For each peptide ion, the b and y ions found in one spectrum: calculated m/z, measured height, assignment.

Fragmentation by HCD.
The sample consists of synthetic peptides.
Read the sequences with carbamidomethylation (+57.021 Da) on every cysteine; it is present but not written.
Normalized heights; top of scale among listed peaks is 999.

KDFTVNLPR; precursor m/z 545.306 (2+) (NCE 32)
175.119|60[y1+] 244.129|220[b2+] 272.172|200[y2+] 385.256|90[y3+] 391.198|100[b3+] 492.245|30[b4+]
499.299|330[y4+] 591.314|40[b5+] 598.367|330[y5+] 699.415|480[y6+] 705.357|10[b6+] 818.441|30[b7+]
846.483|779[y7+] 961.510|999[y8+]

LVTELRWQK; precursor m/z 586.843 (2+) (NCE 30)
147.113|80[y1+] 213.160|280[b2+] 275.171|10[y2+] 314.207|40[b3+] 365.722|10[y5++] 430.243|20[y6++]
443.250|20[b4+] 461.251|30[y3+] 480.767|410[y7++] 530.301|170[y8++] 617.352|70[y4+] 712.435|50[b6+]
730.436|170[y5+] 859.478|140[y6+] 898.515|30[b7+] 960.526|999[y7+] 1026.573|80[b8+] 1059.595|80[y8+]

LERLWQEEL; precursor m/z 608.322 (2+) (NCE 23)
132.102|270[y1+] 243.134|519[b2+] 261.145|180[y2+] 390.187|160[y3+] 399.235|160[b3+] 413.732|110[b6++]
478.253|400[b7++] 512.319|150[b4+] 518.246|130[y4+] 542.775|999[b8++] 698.398|519[b5+] 704.325|60[y5+]
817.409|30[y6+] 826.457|679[b6+] 955.500|769[b7+] 973.510|130[y7+] 1084.542|450[b8+]

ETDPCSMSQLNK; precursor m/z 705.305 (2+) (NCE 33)
147.113|140[y1+] 231.098|100[b2+] 261.156|300[y2+] 346.124|50[b3+] 374.240|150[y3+] 484.220|50[y8++]
502.298|80[y4+] 532.747|999[y9++] 589.330|290[y5+] 590.260|70[y10++] 720.371|230[y6+] 807.403|480[y7+]
821.280|20[b7+] 967.434|350[y8+] 1064.486|599[y9+] 1179.513|100[y10+]

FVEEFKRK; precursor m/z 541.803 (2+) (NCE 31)
147.113|170[y1+] 247.144|360[b2+] 303.214|80[y2+] 354.214|30[y5++] 376.187|90[b3+] 418.735|380[y6++]
431.309|70[y3+] 468.269|360[y7++] 505.229|40[b4+] 578.377|210[y4+] 707.420|300[y5+] 836.462|999[y6+]
935.531|70[y7+]

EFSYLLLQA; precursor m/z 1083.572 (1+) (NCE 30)
218.114|436[y2+] 277.118|267[b2+] 331.198|197[y3+] 364.150|267[b3+] 527.214|324[b4+] 640.298|999[b5+]
753.382|520[b6+] 866.466|98[b7+]

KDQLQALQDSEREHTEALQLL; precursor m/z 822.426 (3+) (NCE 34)
132.102|571[y1+] 244.129|333[b2+] 245.186|857[y2+] 307.169|48[b5++] 342.687|71[b6++] 372.188|238[b3+]
373.245|95[y3+] 399.229|24[b7++] 485.272|238[b4+] 564.288|48[b10++] 613.330|262[b5+] 684.367|333[b6+]
706.860|71[b12++] 771.381|214[b13++] 797.452|238[b7+] 839.911|595[b14++] 890.435|167[b15++] 954.956|476[b16++]
990.474|999[b17++] 1040.537|143[b9+] 1047.016|761[b18++] 1111.046|238[b19++]

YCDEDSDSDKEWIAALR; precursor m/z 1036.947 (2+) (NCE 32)
175.119|490[y1+] 288.203|200[y2+] 324.101|659[b2+] 359.240|400[y3+] 430.277|999[y4+] 439.128|460[b3+]
493.793|30[y8++] 543.361|559[y5+] 568.171|170[b4+] 594.822|70[y10++] 683.198|250[b5+] 695.852|280[y12++]
729.441|849[y6+] 753.365|230[y13++] 770.230|50[b6+] 817.886|400[y14++] 858.483|579[y7+] 875.400|509[y15++]
885.257|110[b7+] 955.415|579[y16++] 972.289|30[b8+] 986.578|699[y8+] 1087.316|60[b9+] 1101.605|280[y9+]
1188.637|659[y10+] 1303.664|390[y11+] 1344.453|170[b11+] 1390.696|559[y12+] 1505.723|450[y13+] 1530.533|70[b12+]
1634.766|150[y14+] 1643.617|70[b13+] 1714.654|40[b14+] 1749.793|330[y15+] 1785.691|20[b15+]

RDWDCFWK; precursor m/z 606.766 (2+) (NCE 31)
147.113|440[y1+] 272.135|130[b2+] 333.192|420[y2+] 367.140|40[b5++] 458.215|20[b3+] 480.261|70[y3+]
533.714|90[b7++] 573.242|629[b4+] 640.291|240[y4+] 733.272|539[b5+] 755.318|20[y5+] 880.341|999[b6+]
941.397|60[y6+] 1056.424|30[y7+] 1066.420|450[b7+]

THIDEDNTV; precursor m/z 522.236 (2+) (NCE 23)
118.086|330[y1+] 219.134|360[y2+] 239.114|260[b2+] 352.198|130[b3+] 413.172|140[b7++] 463.696|629[b8++]
596.267|160[b5+] 711.294|210[b6+] 825.337|999[b7+] 926.385|639[b8+]